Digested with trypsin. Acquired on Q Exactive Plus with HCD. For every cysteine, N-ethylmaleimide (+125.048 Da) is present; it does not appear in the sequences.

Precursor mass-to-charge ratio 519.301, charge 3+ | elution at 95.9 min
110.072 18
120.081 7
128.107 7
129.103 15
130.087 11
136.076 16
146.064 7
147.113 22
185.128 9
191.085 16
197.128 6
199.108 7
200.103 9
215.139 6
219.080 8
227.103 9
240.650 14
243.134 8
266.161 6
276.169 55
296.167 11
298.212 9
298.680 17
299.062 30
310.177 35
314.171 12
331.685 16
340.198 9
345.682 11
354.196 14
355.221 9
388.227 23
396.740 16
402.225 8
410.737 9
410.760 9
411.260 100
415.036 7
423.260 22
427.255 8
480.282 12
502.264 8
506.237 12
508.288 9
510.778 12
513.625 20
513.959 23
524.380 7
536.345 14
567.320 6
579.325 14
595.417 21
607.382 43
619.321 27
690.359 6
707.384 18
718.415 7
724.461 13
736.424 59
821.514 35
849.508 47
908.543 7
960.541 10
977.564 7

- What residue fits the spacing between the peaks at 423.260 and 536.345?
  The distance between the peaks is 113.085, which fits the residue mass of leucine or isoleucine (L/I), 113.084.

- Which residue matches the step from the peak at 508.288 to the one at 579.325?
  They sit 71.037 apart, and that matches alanine (A) (residue mass 71.037).

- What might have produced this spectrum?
  * HKEIAQLEALLYK, 0.99

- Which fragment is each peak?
  * 736.42 = y6
* 849.51 = y7
* 607.38 = y5
* 310.18 = y2
* 513.96 = precursor-NH3³⁺+i
* 423.26 = y3
* 147.11 = y1
* 513.63 = precursor-NH3³⁺
* 707.38 = b6
* 110.07 = immonium H
* 136.08 = immonium Y
* 129.10 = y1-H2O
* 536.35 = y4
* 354.20 = b6²⁺
* 579.33 = b5
* 510.78 = b9²⁺
* 314.17 = int. EIA
* 480.28 = y8-H2O²⁺
* 345.68 = b6-NH3²⁺
* 130.09 = y1-NH3
* 960.54 = y8-NH3
* 200.10 = int. AQ
* 185.13 = int. IA
* 508.29 = b4
* 410.74 = b7²⁺
* 298.21 = int. ALL
* 243.13 = int. EI
* 502.26 = b9-NH3²⁺
* 402.23 = b7-NH3²⁺
* 427.26 = int. LEAL
* 977.56 = y8
* 718.42 = y6-H2O
* 690.36 = b6-NH3
* 215.14 = int. EI-CO
* 266.16 = b2
* 567.32 = b10²⁺

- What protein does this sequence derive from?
  Splicing factor 3A subunit 3 (noi, O46106), residues 318 to 330.

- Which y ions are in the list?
  y1, y2, y3, y4, y5, y6, y7 and y8.

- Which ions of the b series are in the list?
  b2, b4, b5, b6, b7, b9 and b10.

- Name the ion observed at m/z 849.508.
  Identity of m/z 849.508: y7 - the last 7 residues (LEALLYK), charge 1+.